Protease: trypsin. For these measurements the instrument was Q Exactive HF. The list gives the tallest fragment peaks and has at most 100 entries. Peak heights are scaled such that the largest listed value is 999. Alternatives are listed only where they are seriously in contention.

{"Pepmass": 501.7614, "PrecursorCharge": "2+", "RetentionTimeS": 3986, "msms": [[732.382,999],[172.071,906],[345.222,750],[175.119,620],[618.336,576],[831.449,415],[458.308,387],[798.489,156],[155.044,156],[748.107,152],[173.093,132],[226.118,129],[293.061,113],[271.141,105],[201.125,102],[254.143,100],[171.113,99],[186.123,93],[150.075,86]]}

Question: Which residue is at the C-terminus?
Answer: Arginine, written R.

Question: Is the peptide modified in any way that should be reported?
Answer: Yes. Modification(s): carbamidomethylation on C5.

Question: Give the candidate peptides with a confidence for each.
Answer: GNVNC[+57.0215]IGIR
ID confidence: confident, 99%
Lower-ranked matches: none found

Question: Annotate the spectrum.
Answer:
m/z 155.04: b2-NH3
m/z 171.11: internal IG
m/z 172.07: b2
m/z 175.12: y1
m/z 271.14: b3
m/z 345.22: y3
m/z 458.31: y4
m/z 618.34: y5
m/z 732.38: y6
m/z 831.45: y7

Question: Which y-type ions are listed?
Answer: y1, y3, y4, y5, y6 and y7.

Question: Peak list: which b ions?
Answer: b2 and b3.

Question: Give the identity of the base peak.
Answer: m/z 732.382 is assigned as y6, that is, the last 6 residues (NCIGIR), charge 1+.